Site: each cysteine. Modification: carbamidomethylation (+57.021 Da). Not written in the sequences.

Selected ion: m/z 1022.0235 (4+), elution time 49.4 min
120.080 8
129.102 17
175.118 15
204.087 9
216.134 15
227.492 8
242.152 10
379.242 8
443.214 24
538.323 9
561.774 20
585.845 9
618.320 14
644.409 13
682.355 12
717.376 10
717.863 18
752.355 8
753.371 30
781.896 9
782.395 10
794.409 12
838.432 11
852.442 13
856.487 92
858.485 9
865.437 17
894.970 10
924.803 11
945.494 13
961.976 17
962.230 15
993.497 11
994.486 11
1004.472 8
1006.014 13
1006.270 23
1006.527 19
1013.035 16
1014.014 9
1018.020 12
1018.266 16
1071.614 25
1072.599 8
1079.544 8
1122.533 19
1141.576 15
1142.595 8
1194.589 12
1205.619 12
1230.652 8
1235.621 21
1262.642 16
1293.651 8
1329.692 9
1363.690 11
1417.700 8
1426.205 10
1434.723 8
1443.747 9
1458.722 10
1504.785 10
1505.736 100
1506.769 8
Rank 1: KLHDEEIQELQAQIQEQHVQIDM[Oxidation]DVSKPDLTAALR 99%
PTMs: oxidation on M23; Elemental formula: C174H286N50O61S; Monoisotopic mass: 4084.0535 Da; Error: +2.8 ppm; Explained intensity: 50%; Cleavages seen: 18 of 34; Species: Bos taurus; Observed mass: 4084.065 Da; Order not shown by the fragments: K1-H3, D4-E6, E16-Q17, H18-V19, Q20-D24, S26-K27, P28-D29, L30-L34
Fragment matches: {"y1": 175.118, "internal SK": 216.134, "internal IQ": 242.152, "b3": 379.242, "b9(2+)": 561.774, "y11(2+)": 585.845, "b10(2+)": 618.320, "y6": 644.409, "b11(2+)": 682.355, "b12(2+)": 717.863, "b6": 752.355, "b13(2+)": 781.896, "b13(2+) iso1": 782.395, "b14(2+)": 838.432, "y8": 856.487, "b7": 865.437, "y16(2+)": 894.970, "b8": 993.497, "precursor-CH4SO(4+)": 1006.014, "precursor-CH4SO(4+) iso1": 1006.270, "precursor-CH4SO(4+) iso2": 1006.527, "y18(2+)": 1013.035, "y10": 1071.614, "b9": 1122.533, "y20(2+)": 1141.576, "y21(2+)": 1205.619, "b10": 1235.621, "b11": 1363.690, "b12-NH3": 1417.700, "b12": 1434.723}

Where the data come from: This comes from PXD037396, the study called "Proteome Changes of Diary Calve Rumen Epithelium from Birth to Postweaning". The sample derives from Bos taurus. The sample: strain: Holstein; material: rumen epithelium. Digestion protease: trypsin. Instrument: Q Exactive HF, HCD.